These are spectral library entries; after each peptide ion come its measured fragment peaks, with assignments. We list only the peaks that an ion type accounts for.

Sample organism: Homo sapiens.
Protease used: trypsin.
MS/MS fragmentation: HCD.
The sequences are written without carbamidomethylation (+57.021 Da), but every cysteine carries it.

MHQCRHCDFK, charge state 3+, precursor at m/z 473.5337
104.053	34	immonium M
110.072	100	immonium H
120.081	18	immonium F
129.102	78	y1-H2O
130.086	34	y1-NH3
147.113	43	y1
241.112	16	a2
266.125	7	int(HQ)
269.106	68	b2
276.170	11	y2-H2O
294.181	88	y2
397.167	8	b3
429.855	14	y9+++
511.716	7	y7++
554.695	9	b8-NH3++
563.211	56	b8++
566.742	11	y8-H2O++
567.234	18	y8-NH3++
575.749	33	y8++
635.766	6	y9-NH3++
644.278	30	y9++
Estimated confidence: confident, 99%

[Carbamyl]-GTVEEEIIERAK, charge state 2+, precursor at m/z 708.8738
102.055	11	immonium E
129.102	85	y1-H2O
130.086	56	y1-NH3
147.113	100	y1
184.072	17	b2-H2O
201.124	11	y2-NH3
202.082	43	b2
218.151	12	y2
229.119	11	int(VE)
259.093	14	int(EE)
273.156	14	a3
283.140	45	b3-H2O
301.151	44	b3
374.251	24	y3
388.137	13	int(EEE)
430.194	27	b4
503.295	31	y4
558.802	17	y9++
616.379	53	y5
688.279	12	b6
699.870	20	parent-H2O++
700.358	82	parent-NH3++
729.464	43	y6
858.509	52	y7
987.549	74	y8
1098.579	19	y9-H2O
1116.590	88	y9
Estimated confidence: confident, 99%